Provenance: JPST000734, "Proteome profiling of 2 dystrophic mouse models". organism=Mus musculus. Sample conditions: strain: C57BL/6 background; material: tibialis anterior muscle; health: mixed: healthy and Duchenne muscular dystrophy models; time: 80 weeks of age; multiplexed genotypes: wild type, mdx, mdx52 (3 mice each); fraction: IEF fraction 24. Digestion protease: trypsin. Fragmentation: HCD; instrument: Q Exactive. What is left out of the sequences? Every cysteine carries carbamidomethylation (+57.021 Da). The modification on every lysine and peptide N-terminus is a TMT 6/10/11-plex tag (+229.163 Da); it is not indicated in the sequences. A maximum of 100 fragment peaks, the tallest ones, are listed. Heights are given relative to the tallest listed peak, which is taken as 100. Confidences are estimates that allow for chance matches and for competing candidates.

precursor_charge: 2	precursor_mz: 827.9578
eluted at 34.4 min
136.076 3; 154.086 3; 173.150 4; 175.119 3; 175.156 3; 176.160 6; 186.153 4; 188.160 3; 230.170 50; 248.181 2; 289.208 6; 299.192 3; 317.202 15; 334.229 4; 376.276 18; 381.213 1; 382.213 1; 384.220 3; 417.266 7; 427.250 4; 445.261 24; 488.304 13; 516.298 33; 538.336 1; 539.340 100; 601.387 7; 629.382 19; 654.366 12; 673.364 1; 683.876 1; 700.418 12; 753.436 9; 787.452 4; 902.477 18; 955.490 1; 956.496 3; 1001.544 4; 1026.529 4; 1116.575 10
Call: SQAIASDVDYK (high)
Calculated mass: 1653.8979 Da; Precursor mass error: +1.9 ppm; Intensity explained: 89%; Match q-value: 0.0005
Fragment ions: y1 (376.276), y2 (539.340), y3 (654.366), y4 (753.436), y6 (955.490), y7 (1026.529), b1 (317.202), b2 (445.261), b3 (516.298), b4 (629.382), b5 (700.418), b6 (787.452), b7 (902.477), b8 (1001.544), b9 (1116.575), b2-18 (427.250), a1 (289.208), a2 (417.266), a3 (488.304), a4 (601.387), imm(Y) (136.076), tag ion (230.170)